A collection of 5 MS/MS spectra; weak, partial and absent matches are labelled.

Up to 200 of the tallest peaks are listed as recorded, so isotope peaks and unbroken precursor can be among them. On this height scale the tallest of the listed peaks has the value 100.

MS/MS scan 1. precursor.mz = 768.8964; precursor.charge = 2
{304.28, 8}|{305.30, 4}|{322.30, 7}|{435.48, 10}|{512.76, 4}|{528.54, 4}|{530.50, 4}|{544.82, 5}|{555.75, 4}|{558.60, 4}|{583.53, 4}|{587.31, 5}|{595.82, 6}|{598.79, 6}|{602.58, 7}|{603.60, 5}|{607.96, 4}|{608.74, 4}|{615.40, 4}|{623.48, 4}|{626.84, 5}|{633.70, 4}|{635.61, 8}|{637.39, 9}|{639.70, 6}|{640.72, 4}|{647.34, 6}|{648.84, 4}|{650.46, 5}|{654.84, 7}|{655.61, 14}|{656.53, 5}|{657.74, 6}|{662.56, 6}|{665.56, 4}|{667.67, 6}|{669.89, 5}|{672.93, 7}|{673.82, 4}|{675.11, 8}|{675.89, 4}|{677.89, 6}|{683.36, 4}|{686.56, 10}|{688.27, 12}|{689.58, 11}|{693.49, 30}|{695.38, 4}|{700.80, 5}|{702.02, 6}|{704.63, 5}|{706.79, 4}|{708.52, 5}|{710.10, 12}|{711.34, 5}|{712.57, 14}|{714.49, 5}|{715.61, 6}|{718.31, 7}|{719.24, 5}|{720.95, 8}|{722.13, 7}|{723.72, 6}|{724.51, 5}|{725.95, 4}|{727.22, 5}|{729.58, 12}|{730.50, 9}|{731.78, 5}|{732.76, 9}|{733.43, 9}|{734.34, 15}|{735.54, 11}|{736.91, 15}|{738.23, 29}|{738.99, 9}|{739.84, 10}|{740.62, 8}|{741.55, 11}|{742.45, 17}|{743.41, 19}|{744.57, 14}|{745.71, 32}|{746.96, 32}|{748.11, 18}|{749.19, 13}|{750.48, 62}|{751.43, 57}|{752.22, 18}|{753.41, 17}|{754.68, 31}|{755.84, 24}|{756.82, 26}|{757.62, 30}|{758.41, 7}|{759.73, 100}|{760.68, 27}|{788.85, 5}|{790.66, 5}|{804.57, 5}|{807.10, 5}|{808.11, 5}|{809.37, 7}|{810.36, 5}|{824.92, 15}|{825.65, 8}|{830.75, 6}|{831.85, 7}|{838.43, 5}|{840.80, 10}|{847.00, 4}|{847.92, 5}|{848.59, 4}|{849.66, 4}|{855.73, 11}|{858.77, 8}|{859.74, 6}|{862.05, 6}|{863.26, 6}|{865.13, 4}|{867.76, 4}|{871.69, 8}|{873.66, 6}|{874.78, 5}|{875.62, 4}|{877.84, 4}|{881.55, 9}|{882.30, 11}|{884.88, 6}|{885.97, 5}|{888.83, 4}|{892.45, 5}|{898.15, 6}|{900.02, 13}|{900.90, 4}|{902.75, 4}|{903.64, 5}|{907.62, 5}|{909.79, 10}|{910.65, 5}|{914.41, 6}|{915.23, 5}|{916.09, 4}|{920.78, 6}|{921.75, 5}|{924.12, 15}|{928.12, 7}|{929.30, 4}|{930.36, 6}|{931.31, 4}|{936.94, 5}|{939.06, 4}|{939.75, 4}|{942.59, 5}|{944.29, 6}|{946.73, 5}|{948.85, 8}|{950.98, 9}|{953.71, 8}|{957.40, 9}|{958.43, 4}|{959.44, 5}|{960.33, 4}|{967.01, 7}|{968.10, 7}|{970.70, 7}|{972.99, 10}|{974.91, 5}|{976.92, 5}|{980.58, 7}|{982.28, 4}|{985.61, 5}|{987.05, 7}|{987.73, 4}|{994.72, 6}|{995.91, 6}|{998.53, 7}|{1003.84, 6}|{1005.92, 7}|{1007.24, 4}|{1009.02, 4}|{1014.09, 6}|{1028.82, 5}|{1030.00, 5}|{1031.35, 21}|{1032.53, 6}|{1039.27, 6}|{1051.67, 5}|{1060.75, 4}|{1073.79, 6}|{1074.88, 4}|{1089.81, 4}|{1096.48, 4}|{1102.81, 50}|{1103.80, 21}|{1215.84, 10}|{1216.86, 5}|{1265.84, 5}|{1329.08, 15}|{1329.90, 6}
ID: HALLPFDNVEEPR - 0.40; or another sequence or form - 0.60
Assignments:
m/z 530.50: y4
m/z 743.41: y6
m/z 1102.81: y9
m/z 1215.84: y10
m/z 1329.08: y11
m/z 435.48: b4
m/z 1265.84: b11
m/z 304.28: b3-H2O
m/z 759.73: parent-H2O²⁺
m/z 1103.80: y9 M+1
m/z 1216.86: y10 M+1
m/z 1329.90: y11 M+1

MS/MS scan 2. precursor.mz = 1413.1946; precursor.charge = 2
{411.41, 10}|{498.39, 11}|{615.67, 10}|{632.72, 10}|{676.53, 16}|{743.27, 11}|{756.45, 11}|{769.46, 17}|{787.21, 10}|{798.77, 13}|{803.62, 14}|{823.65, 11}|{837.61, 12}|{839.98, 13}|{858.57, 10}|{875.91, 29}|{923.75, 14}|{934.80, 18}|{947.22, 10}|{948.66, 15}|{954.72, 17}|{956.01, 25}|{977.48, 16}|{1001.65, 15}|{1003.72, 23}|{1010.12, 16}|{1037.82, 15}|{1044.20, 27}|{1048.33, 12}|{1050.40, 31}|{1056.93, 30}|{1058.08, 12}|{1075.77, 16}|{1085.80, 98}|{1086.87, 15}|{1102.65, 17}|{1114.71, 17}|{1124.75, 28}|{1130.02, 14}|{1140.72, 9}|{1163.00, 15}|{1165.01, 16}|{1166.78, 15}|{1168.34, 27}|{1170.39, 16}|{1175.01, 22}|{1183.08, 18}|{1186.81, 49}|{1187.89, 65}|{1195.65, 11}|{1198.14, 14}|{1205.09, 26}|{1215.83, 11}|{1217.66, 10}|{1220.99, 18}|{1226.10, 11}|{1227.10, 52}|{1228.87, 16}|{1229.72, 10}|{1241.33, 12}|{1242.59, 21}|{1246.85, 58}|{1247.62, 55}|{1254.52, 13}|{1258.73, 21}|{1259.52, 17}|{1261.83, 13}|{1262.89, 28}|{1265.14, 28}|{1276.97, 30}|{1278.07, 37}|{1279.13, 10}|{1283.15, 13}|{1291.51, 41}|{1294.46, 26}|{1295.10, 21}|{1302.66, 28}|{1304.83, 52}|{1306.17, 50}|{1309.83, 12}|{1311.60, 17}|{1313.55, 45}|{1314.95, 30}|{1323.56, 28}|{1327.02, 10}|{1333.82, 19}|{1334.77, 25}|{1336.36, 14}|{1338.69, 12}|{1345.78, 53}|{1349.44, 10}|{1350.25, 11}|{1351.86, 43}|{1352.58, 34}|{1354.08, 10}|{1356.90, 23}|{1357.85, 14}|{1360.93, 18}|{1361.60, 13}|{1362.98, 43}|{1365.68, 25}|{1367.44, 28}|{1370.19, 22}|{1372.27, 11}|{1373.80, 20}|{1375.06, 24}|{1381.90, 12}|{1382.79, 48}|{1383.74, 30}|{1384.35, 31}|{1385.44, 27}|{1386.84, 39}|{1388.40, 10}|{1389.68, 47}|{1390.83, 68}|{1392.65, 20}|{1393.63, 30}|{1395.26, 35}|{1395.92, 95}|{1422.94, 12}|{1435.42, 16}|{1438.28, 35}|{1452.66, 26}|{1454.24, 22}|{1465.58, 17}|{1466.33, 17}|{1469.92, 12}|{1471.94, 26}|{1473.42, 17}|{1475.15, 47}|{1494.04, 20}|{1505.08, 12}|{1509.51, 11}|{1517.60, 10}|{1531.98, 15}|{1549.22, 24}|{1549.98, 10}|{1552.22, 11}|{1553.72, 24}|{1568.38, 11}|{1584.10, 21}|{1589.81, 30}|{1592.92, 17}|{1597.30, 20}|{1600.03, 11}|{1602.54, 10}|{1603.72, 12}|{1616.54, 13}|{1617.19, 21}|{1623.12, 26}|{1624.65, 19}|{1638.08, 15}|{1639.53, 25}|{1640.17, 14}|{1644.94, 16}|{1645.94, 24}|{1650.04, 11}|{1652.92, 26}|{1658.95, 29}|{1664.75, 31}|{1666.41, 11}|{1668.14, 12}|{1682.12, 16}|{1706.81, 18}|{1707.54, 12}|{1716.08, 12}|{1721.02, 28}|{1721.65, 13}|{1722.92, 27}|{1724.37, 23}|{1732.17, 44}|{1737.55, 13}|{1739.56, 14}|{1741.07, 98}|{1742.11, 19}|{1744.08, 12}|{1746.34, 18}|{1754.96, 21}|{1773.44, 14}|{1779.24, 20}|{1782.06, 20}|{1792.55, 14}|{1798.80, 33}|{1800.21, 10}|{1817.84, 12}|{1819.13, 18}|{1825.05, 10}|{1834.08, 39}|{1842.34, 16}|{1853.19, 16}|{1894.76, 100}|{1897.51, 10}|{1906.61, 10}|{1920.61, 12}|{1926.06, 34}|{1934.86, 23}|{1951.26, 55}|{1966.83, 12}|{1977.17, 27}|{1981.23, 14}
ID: no peptide assigned

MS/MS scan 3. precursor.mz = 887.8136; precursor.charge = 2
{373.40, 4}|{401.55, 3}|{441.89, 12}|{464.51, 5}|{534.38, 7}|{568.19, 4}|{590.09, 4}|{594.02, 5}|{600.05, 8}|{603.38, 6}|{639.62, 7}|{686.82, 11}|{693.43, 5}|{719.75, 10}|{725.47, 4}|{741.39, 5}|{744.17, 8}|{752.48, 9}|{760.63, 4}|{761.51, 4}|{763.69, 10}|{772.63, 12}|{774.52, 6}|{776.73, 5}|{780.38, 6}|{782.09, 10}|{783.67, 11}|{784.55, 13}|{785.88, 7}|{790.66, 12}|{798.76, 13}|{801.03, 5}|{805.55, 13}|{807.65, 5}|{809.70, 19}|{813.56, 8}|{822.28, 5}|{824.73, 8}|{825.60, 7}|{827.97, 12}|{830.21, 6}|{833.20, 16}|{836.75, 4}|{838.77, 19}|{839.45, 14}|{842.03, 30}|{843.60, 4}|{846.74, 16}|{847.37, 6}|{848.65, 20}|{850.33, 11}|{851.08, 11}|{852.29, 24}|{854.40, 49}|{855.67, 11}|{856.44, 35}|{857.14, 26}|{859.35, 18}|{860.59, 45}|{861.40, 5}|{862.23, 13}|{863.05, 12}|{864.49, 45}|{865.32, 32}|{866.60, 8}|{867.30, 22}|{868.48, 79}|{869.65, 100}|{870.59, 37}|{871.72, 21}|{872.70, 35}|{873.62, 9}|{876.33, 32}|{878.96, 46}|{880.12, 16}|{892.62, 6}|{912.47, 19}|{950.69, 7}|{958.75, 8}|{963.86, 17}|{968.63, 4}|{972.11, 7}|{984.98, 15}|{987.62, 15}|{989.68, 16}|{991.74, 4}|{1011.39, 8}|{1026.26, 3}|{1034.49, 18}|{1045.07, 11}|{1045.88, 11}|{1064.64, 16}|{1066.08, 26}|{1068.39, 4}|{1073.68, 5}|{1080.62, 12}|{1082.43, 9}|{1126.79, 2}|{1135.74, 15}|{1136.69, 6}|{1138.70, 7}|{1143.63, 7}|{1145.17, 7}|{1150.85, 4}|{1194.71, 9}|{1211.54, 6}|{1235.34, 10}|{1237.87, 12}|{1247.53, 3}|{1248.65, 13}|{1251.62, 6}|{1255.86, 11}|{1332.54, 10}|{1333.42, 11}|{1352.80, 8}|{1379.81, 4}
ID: no confident match

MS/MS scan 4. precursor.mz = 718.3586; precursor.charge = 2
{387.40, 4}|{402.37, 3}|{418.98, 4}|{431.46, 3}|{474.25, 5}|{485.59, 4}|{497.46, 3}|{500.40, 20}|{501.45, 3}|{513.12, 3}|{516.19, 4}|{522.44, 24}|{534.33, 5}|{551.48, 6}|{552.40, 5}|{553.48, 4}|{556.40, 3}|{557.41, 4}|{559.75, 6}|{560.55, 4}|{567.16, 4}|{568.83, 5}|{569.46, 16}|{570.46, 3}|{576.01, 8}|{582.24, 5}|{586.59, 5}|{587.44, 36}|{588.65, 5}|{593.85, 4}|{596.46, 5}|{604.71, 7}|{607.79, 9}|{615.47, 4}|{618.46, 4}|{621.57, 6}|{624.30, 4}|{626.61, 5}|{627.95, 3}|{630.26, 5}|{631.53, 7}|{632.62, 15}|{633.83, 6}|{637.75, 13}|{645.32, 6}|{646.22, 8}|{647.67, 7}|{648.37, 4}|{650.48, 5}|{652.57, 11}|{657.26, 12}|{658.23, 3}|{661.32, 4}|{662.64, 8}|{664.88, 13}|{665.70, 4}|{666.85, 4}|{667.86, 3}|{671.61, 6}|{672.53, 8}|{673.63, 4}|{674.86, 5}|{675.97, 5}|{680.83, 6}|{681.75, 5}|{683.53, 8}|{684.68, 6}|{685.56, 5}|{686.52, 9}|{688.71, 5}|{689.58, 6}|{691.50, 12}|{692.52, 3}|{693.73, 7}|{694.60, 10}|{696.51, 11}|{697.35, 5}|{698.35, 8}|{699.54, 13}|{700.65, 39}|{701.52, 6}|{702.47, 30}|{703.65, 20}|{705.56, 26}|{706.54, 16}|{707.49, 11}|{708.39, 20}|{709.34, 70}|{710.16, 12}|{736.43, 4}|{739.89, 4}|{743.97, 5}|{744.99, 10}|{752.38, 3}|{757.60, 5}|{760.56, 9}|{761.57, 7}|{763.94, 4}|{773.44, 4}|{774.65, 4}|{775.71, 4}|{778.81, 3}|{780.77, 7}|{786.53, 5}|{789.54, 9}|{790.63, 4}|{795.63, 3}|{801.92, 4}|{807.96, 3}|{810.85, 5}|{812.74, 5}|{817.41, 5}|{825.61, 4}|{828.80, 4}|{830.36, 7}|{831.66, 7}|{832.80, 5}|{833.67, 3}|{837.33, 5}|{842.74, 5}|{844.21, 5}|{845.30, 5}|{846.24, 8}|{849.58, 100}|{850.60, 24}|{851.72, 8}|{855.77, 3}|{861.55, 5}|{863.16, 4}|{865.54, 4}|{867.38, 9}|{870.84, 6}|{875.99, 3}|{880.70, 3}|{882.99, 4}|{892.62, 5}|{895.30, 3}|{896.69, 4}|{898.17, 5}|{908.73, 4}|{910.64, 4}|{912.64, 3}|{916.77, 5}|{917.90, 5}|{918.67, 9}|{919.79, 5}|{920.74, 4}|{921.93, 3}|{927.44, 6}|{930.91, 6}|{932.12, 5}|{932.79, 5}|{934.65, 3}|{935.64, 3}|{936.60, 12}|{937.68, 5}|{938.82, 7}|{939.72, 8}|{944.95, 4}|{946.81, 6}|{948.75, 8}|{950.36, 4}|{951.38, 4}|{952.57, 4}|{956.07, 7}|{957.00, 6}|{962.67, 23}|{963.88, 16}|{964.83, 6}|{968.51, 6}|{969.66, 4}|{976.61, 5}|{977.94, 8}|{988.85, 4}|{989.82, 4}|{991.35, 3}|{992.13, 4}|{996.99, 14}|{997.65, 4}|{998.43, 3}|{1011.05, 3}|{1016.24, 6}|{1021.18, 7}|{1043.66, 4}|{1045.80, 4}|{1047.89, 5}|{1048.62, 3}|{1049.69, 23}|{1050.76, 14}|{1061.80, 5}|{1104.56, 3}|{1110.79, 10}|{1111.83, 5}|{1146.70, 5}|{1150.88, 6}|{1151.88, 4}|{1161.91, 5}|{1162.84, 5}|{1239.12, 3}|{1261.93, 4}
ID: no confident match

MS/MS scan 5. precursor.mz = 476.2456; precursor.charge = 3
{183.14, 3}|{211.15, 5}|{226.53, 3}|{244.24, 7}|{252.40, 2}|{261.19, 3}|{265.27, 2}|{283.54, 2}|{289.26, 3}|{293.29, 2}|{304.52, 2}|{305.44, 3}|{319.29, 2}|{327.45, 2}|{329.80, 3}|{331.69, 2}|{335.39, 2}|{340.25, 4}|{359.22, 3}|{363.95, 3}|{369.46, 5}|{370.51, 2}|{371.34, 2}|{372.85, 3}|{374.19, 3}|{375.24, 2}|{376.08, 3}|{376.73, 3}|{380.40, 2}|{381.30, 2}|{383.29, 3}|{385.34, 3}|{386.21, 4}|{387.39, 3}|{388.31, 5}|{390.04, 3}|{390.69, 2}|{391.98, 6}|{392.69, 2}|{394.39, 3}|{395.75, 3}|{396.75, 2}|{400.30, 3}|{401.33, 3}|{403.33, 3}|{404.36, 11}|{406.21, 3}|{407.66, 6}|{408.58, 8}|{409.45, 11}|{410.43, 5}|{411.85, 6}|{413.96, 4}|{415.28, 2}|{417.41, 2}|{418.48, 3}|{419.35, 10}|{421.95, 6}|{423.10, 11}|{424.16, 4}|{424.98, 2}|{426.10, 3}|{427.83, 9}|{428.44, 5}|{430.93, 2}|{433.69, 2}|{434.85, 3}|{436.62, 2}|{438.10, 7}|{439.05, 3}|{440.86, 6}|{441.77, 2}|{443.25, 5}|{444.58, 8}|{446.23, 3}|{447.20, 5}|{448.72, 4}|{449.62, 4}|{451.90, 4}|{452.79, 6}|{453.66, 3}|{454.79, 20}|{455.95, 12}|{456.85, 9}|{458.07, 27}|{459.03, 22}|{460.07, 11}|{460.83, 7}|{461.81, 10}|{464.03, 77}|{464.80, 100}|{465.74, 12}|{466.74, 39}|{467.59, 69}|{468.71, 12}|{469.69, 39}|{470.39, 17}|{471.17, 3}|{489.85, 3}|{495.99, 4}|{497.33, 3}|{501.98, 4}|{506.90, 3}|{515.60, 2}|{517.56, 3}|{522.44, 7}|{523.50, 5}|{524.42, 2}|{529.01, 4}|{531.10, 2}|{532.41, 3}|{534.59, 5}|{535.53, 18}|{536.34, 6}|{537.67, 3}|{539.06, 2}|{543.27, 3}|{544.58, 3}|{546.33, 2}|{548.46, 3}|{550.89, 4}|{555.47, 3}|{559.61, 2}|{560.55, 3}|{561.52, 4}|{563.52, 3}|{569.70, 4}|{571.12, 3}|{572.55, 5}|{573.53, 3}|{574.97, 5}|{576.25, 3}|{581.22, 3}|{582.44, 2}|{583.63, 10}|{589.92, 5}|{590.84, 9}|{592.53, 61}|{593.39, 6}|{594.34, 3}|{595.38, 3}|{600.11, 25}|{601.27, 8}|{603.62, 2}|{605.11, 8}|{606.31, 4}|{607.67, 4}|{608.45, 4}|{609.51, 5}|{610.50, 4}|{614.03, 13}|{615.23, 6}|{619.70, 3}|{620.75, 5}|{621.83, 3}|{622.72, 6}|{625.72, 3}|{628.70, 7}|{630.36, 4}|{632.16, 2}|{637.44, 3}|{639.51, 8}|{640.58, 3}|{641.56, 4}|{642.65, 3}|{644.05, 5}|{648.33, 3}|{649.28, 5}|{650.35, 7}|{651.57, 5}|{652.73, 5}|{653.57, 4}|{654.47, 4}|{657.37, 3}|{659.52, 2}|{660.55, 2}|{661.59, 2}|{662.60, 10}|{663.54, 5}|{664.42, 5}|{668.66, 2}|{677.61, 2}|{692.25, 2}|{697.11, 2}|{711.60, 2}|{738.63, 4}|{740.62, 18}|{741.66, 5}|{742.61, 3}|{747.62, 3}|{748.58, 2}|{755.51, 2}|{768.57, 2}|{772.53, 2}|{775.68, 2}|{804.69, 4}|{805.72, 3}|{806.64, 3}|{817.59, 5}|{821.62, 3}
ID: no reliable match

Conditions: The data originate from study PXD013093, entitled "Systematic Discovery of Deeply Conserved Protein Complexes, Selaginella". The biological material was derived from Selaginella moellendorffii. The protease here was trypsin. Spectra from Orbitrap Fusion Lumos. Expect fragment mass errors of up to 0.5 m/z.